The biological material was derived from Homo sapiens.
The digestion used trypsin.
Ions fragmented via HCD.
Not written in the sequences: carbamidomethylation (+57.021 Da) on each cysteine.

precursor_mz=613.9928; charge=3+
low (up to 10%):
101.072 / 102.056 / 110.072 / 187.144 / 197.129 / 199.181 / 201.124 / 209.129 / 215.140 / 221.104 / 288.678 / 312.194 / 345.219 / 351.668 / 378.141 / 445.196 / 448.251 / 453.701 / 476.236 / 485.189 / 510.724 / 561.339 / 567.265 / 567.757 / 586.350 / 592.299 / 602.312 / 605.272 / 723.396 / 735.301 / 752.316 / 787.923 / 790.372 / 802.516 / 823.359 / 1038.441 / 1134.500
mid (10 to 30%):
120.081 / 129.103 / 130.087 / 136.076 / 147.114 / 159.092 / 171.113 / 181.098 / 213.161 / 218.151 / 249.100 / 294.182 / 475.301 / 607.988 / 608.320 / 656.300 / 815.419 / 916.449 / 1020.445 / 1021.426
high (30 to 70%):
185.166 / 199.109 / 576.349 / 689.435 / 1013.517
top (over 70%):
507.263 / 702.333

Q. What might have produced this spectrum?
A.
1. QHEVEEATNILTATRK 99%

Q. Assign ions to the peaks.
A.
- y1, 147.114
- y4, 475.301
- y5, 576.349
- y5^2+, 288.678
- y6, 689.435
- y6^2+, 345.219
- y7, 802.516
- y13^2+, 723.396
- y14^2+, 787.923
- b6, 752.316
- b7, 823.359
- b9, 1038.441
- y1-H2O, 129.103
- y1-NH3, 130.087
- b2-NH3, 249.100
- b3-NH3, 378.141
- b5-H2O, 605.272
- b6-NH3, 735.301
- b8-H2O^2+, 453.701
- b9-H2O, 1020.445
- b9-NH3, 1021.426
- b9-H2O^2+, 510.724
- b10-NH3, 1134.500
- b10-H2O^2+, 567.265
- b10-NH3^2+, 567.757
- a1, 101.072
- p-H2O^3+, 607.988
- p-NH3^3+, 608.320
- imm(E), 102.056
- imm(H), 110.072

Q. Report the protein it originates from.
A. Arf-GAP with coiled-coil, ANK repeat and PH domain-containing protein 2 (ACAP2, Q15057), residues 149 to 164.

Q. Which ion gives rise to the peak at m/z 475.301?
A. The peak at m/z 475.301 is the ion y4, which here means the last 4 residues (ATRK), charge 1+.

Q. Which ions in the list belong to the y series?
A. y1, y4, y5, y6, y7, y13 and y14.

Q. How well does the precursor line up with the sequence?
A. The error is +4.3 ppm relative to the theoretical m/z of 613.9902.